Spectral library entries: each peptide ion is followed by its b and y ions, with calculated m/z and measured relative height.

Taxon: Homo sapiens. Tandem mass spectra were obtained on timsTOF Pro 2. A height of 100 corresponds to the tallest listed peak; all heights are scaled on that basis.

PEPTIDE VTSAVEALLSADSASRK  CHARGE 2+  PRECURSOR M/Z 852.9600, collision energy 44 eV
288.155 74 b3
359.193 38 b4
458.261 46 b5
548.315 100 y5
587.304 84 b6
658.341 65 b7
734.379 58 y7
771.425 51 b8
821.411 88 y8
884.509 73 b9
934.495 64 y9
1047.579 36 y10
1118.616 46 y11
1247.659 54 y12
1346.727 83 y13

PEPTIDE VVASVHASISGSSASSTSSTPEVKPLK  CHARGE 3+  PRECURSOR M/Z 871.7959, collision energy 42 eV
357.213 69 b4
357.250 53 y3
548.293 76 b12²⁺
591.809 94 b13²⁺
593.341 100 b6
627.328 87 b14²⁺
670.844 69 b15²⁺
713.456 55 y6
810.508 57 y7
864.494 59 b9
911.556 52 y8
951.526 65 b10
998.588 60 y9
1079.553 66 y22²⁺
1085.620 44 y10
1186.668 49 y11
1273.700 82 y12
1360.732 23 y13

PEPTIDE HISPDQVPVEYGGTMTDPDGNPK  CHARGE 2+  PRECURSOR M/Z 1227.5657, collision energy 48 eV
550.262 44 b5
627.310 28 y6
777.389 43 b7
974.425 100 y9
1677.742 41 y16

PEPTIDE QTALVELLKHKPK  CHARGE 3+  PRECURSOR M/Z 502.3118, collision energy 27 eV
244.166 100 y2
375.753 52 y6²⁺
432.295 34 y7²⁺
496.816 95 y8²⁺
509.319 42 y4
546.350 52 y9²⁺
602.892 47 y10²⁺
637.414 35 y5
638.411 44 y11²⁺
679.911 40 b12²⁺
688.935 61 y12²⁺
750.498 30 y6
755.430 29 b7

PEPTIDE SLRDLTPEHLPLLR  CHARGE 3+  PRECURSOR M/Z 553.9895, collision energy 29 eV
374.745 68 y6²⁺
472.251 27 b4
487.793 31 y8²⁺
498.340 100 y4
525.272 52 b9²⁺
581.814 41 b10²⁺
585.336 36 b5
611.424 21 y5
630.341 13 b11²⁺
686.383 25 b6
686.883 33 b12²⁺
730.423 38 y12²⁺
748.483 23 y6
783.436 18 b7
877.525 28 y7
912.479 33 b8
974.578 21 y8
1049.537 17 b9

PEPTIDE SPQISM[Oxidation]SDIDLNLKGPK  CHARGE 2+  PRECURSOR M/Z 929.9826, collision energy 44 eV
426.235 71 b4
513.267 83 b5
747.334 46 b7
769.493 73 y7
884.520 52 y8
997.604 56 y9
1112.631 43 y10
1199.663 100 y11

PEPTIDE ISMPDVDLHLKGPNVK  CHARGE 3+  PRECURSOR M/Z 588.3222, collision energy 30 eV
360.224 31 y3
503.314 29 y9²⁺
514.298 30 y5
610.362 28 y11²⁺
642.393 20 y6
667.875 30 y12²⁺
716.401 100 y13²⁺
755.477 33 y7
781.922 36 y14²⁺
825.438 34 y15²⁺
892.536 21 y8
1008.482 34 b9
1219.716 17 y11

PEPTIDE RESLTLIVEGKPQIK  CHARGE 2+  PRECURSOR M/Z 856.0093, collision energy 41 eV
485.308 67 y4
670.425 100 y6
813.483 51 b7
1041.594 54 b9
1226.710 79 b11

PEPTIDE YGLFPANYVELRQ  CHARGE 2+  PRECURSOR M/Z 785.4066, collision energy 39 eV
221.092 26 b2
303.178 17 y2
334.176 37 b3
416.262 20 y3
481.245 38 b4
545.304 20 y4
578.297 24 b5
644.373 16 y5
649.334 22 b6
763.377 13 b7
807.436 58 y6
921.479 16 y7
926.441 28 b8
992.516 28 y8
1025.509 11 b9
1089.569 100 y9
1236.637 27 y10
1349.721 21 y11
1406.743 19 y12
1423.737 20 b12

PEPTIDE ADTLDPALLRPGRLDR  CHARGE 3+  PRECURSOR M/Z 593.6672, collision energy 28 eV
288.119 54 b3
516.230 58 b5
583.859 76 y10²⁺
632.386 100 y11²⁺
689.899 74 y12²⁺
746.441 53 y13²⁺
796.965 61 y14²⁺
1066.589 28 b10

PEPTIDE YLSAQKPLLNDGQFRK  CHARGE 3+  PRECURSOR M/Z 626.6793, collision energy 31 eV
364.187 41 b3
375.698 65 y6²⁺
432.720 72 y7²⁺
450.282 25 y3
563.282 43 b5
594.330 98 y10²⁺
635.362 53 y5
658.378 70 y11²⁺
722.407 73 y12²⁺
750.389 55 y6
757.926 57 y13²⁺
801.442 100 y14²⁺
857.984 55 y15²⁺
864.432 94 y7
977.516 62 y8
1128.641 18 b10
1187.653 39 y10

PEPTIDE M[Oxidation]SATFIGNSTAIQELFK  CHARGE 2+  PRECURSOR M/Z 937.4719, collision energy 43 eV
294.181 68 y2
407.159 45 b4
407.265 88 y3
536.308 48 y4
554.228 98 b5
664.366 80 y5
667.312 47 b6
724.333 50 b7
777.451 91 y6
838.376 23 b8
848.488 11 y7
925.408 43 b9
949.535 45 y8
1036.567 100 y9
1150.610 16 y10
1207.632 87 y11
1210.577 45 b12
1320.716 99 y12
1467.784 65 y13

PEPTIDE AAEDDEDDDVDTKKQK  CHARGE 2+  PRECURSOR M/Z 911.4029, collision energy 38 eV
403.266 100 y3
747.436 47 y6
861.274 38 b8
961.531 53 y8
1191.585 88 y10

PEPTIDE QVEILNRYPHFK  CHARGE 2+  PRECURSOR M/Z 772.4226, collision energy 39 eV
431.240 92 y3
528.293 100 y4
691.356 9 y5
847.457 60 y6
961.500 42 y7
1016.552 72 b8
1074.584 47 y8
1113.605 48 b9
1316.711 83 y10